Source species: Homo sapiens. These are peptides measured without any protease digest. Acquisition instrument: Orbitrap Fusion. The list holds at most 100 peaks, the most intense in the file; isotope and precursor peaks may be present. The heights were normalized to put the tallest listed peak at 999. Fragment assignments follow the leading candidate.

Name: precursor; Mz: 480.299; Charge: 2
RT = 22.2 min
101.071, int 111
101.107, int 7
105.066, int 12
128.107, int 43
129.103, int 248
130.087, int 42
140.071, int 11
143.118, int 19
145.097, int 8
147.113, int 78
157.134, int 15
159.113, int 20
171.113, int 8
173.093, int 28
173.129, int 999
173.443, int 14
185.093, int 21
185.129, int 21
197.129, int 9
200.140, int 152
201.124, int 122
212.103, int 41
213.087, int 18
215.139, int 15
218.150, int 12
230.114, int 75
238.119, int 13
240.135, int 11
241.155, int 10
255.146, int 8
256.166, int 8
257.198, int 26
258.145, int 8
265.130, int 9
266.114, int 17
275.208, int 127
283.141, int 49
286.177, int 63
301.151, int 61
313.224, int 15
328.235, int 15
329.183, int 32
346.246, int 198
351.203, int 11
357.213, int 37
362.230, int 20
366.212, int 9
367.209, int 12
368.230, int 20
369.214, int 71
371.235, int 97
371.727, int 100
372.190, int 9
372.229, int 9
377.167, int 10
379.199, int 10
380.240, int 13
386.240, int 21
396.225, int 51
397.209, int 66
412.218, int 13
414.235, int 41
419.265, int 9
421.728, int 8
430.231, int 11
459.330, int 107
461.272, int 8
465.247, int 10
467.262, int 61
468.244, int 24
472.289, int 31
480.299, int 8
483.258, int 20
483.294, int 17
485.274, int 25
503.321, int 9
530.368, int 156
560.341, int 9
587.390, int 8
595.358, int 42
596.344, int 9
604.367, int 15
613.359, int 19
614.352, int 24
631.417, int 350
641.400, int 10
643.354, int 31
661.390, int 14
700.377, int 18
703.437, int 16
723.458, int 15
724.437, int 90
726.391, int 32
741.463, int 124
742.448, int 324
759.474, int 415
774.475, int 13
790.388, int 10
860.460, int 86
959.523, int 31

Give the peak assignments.
y1 147.113, y2 275.208, y3 346.246, y4 459.330, y5 530.368, y6 631.417, y7 759.474, y7²⁺ 380.240, b2 201.124, b3 329.183, b4 430.231, b6 614.352, y1-H2O 129.103, y1-NH3 130.087, y2-H2O 257.198, y3-H2O 328.235, y7-H2O 741.463, y7-NH3 742.448, y7-H2O²⁺ 371.235, y7-NH3²⁺ 371.727, b4-H2O 412.218, b5-H2O 483.258, b6-H2O 596.344, a2 173.129, parent²⁺ 480.299, internal TA-CO 145.097, internal AI-CO 157.134, internal TA 173.093, internal AI 185.129, internal AK 200.140, internal QT-H2O 212.103, internal QT 230.114, internal AIA 256.166, internal QTA-H2O 283.141, internal TAI 286.177, internal QTA 301.151, internal IAK 313.224, internal TAIA 357.213, internal IQTA 414.235, Imm-Q 101.071, Imm-K 101.107, y7-NH3²⁺ iso1 372.229

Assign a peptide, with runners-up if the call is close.
SIQTAIAKK
Assignment confidence: 99%
Likely co-fragmented peptide: SVLTGKVEK (2+, m/z 480.79): y4 503.321, y5 560.341, y6 661.390, y7 774.475